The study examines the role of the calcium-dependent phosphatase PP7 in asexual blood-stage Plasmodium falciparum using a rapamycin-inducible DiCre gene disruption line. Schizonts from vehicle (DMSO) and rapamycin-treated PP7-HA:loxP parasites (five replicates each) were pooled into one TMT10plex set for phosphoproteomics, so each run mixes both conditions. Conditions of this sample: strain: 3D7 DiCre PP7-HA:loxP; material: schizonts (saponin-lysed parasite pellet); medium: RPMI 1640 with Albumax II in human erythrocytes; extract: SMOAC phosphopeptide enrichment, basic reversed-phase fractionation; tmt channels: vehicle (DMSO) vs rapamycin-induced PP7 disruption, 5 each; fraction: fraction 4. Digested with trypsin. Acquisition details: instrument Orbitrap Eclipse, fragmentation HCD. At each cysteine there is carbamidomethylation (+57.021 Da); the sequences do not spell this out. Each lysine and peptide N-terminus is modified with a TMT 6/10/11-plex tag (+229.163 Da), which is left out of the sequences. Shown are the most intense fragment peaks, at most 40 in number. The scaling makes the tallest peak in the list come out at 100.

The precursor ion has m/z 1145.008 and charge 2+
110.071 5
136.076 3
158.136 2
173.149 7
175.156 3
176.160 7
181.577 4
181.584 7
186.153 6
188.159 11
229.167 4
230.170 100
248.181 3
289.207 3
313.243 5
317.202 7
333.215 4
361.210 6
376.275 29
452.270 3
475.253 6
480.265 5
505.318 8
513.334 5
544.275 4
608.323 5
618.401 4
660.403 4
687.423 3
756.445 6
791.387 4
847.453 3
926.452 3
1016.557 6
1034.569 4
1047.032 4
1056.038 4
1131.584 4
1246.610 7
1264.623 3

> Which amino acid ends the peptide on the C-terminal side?
K, that is, lysine.

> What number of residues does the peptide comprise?
12 residues in total.

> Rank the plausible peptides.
{"MNS(ph)KDDDCS(ph)IEK": "99%"}

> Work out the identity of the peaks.
* 376.275 = y1
* 505.318 = y2
* 618.401 = y3
* 361.210 = b1
* 475.253 = b2
* 687.423 = y4-H3PO4
* 847.453 = y5-H3PO4
* 544.275 = b3-H3PO4
* 1016.557 = b5-H3PO4
* 1131.584 = b6-H3PO4
* 1246.610 = b7-H3PO4
* 333.215 = a1
* 230.170 = cleaved tag

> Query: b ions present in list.
b1 and b2.